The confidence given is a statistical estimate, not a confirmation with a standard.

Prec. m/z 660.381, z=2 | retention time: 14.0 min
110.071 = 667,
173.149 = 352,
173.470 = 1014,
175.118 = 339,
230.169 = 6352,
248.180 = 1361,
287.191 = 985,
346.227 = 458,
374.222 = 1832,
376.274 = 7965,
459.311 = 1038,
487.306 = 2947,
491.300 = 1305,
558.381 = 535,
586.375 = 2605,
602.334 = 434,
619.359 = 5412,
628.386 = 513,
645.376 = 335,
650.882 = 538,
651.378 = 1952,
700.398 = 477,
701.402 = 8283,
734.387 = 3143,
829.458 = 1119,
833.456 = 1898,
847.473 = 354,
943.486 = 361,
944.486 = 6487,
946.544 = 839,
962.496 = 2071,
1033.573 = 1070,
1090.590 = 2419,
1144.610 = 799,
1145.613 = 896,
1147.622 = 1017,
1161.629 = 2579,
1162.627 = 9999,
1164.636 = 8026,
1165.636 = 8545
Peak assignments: y1 +K[+229.1629] 376.27; y2 +D 491.30; y3 +Q 619.36; y4 +D 734.39; y5 +V 833.46; y6 +L 946.54; y7 +S 1033.57; b1 +[+229.1629]-G 287.19; b2 +S 374.22; b3 +L 487.31; b4 +V 586.38; b5 +D 701.40; b6 +Q 829.46; b7 +D 944.49; y3-17 602.33; a2 346.23; a3 459.31; a4 558.38; p-18^2 651.38; intact tag 230.17
Best match: [+229.1629]-GSLVDQDK[+229.1629] [high, 99%]
Modifications: a TMT 6/10/11-plex tag on the N-terminus and a TMT 6/10/11-plex tag on K8
Calculated mass: 1318.7498 Da
Intensity explained: 57%
Backbone bonds with an ion: 7 of 7
Source protein: Alanine--tRNA ligase (ALA1, G0SF58)
Species: Chaetomium thermophilum
Precursor neutral mass: 1318.747 Da
Order not fixed by the main ion series: none

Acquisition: Species sampled: Thermochaetoides thermophila. Experimental condition: strain: CGMCC 3.17990; material: mycelium; medium: CCM medium; time: 3 days growth; temperature: 30, 50 and 55 °C mixed in one TMT set; fraction: 10. Digestion: trypsin. The peptide ions were fragmented by HCD; the mass spectrometer was Q Exactive Plus.